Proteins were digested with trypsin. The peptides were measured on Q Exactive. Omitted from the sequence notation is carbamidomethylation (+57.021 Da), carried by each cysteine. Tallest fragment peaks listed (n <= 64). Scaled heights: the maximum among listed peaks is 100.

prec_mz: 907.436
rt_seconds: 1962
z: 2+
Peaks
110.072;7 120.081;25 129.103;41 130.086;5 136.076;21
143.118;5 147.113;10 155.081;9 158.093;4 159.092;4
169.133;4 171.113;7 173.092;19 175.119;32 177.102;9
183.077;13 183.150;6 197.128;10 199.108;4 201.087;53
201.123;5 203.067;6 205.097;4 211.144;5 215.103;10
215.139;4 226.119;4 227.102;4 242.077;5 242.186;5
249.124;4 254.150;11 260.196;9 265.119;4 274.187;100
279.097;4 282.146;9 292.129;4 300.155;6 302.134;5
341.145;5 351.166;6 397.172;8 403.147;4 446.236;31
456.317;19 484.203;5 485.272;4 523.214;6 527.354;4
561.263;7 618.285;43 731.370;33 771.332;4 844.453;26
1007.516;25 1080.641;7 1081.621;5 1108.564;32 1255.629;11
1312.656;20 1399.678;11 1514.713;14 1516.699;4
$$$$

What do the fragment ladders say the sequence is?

The neutral mass of the precursor (m/z 907.436, 2+) is 1812.857 Da.

y-ion ladder, read starting at the C-terminus, from H2O plus a proton (19.018):
y1 175.119: +156.101 = R
y2 274.187: +99.068 = V
y4 446.236: +172.049 = a gap that could be D + G
y5 561.263: +115.027 = D
y6 618.285: +57.022 = G
y7 731.370: +113.085 = L/I
y8 844.453: +113.083 = L/I
y9 1007.516: +163.063 = Y
y10 1108.564: +101.048 = T
y11 1255.629: +147.065 = F
y12 1312.656: +57.027 = G
y13 1399.678: +87.022 = S
y14 1514.713: +115.035 = D
The whole peptide (MH+) lies 299.15 above the last y ion, matching a gap that could be L/I + W

The b-ion series, read from the N-terminus, with a start of 1.007 (one proton):
b2 201.087: +200.080 = a gap that could be A + E
b3 300.155: +99.068 = V

So far the sequence reads [gap 200.080]VDSGFTYLLGD[gap 172.049]VR, with masses in place of the unread parts. I and L are not distinguished.

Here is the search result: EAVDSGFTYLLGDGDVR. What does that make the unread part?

Gap 200.080 -> EA (200.080)
Gap 172.049 -> GD (172.048)
Peptide mass: 1812.853 Da (calculated).

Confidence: confident, 99%
Labelled peaks: 175.119 = y1; 274.187 = y2; 446.236 = y4; 561.263 = y5; 618.285 = y6; 731.370 = y7; 844.453 = y8; 1007.516 = y9; 1108.564 = y10; 1255.629 = y11; 1312.656 = y12; 1399.678 = y13; 1514.713 = y14; 201.087 = b2; 300.155 = b3; 158.093 = y1-NH3; 183.077 = b2-H2O; 282.146 = b3-H2O; 397.172 = b4-H2O; 484.203 = b5-H2O; 173.092 = a2; 143.118 = int(AV-CO); 171.113 = int(AV); 177.102 = int(GF-CO); 203.067 = int(DS); 205.097 = int(GF); 215.103 = int(VD); 249.124 = int(FT); 265.119 = int(TY); 292.129 = int(SGF); 302.134 = int(VDS); 120.081 = immonium F; 136.076 = immonium Y